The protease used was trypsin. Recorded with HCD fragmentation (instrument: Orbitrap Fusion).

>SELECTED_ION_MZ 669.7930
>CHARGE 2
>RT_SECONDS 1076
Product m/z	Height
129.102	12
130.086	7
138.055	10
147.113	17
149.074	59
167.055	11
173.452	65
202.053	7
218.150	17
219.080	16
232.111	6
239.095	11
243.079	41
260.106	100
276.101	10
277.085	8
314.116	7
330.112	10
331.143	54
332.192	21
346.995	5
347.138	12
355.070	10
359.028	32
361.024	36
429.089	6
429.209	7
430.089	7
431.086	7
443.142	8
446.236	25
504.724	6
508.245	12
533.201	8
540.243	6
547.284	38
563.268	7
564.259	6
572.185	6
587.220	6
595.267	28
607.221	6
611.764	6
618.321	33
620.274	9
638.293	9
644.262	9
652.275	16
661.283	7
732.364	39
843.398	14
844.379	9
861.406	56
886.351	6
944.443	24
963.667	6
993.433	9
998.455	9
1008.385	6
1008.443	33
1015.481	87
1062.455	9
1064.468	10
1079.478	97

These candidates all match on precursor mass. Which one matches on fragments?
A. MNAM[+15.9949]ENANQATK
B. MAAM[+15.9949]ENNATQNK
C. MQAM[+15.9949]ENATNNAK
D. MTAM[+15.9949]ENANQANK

Option C: MQAM[+15.9949]ENATNNAK. Compare the matched b and y ions: 1 for A, 1 for B, 15 for C and 2 for D.

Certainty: 99%
Peaks accounted for:
* 147.113 = y1
* 218.150 = y2
* 332.192 = y3
* 446.236 = y4
* 547.284 = y5
* 618.321 = y6
* 732.364 = y7
* 861.406 = y8
* 1008.443 = y9
* 504.724 = y9^2
* 1079.478 = y10
* 540.243 = y10^2
* 260.106 = b2
* 331.143 = b3
* 607.221 = b5
* 129.102 = y1-H2O
* 130.086 = y1-NH3
* 429.209 = y4-NH3
* 843.398 = y8-H2O
* 844.379 = y8-NH3
* 944.443 = y9-CH4SO
* 1015.481 = y10-CH4SO
* 1062.455 = y10-NH3
* 508.245 = y10-CH4SO^2
* 595.267 = y11-H2O^2
* 243.079 = b2-NH3
* 314.116 = b3-NH3
* 232.111 = a2
* 661.283 = parent-NH3^2
* 219.080 = internal-AM[+15.9949]
* 277.085 = internal-M[+15.9949]E
* 347.138 = internal-QAM[+15.9949]